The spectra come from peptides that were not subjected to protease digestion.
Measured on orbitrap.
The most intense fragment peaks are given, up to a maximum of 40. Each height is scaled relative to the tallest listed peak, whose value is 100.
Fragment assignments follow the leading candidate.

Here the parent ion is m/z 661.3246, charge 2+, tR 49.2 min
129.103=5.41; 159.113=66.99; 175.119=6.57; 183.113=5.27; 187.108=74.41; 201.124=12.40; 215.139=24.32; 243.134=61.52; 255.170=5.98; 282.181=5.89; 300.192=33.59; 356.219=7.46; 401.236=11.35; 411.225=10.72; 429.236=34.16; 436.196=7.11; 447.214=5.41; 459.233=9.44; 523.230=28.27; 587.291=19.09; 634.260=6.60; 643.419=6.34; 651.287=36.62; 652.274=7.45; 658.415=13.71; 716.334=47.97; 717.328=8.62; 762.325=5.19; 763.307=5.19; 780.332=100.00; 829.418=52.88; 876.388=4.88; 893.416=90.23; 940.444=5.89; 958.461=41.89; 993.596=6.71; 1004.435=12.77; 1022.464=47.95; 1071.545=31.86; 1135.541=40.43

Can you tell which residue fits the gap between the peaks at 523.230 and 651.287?
A residue mass of 128.059, that of glutamine (Q), matches the observed gap of 128.057.

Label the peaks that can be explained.
175.119 y1 | 436.196 y3 | 523.230 y4 | 651.287 y5 | 780.332 y6 | 893.416 y7 | 447.214 y7^2 | 1022.464 y8 | 1135.541 y9 | 187.108 b2 | 300.192 b3 | 429.236 b4 | 459.233 y4-64 | 587.291 y5-64 | 634.260 y5-17 | 716.334 y6-64 | 762.325 y6-18 | 763.307 y6-17 | 829.418 y7-64 | 876.388 y7-17 | 958.461 y8-64 | 1071.545 y9-64 | 282.181 b3-18 | 411.225 b4-18 | 159.113 a2 | 215.139 int LE-28 | 243.134 int LE | 356.219 int LEI

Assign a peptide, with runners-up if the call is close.
SVLEIEQSM[+15.9949]NR
Estimated confidence: high, 99%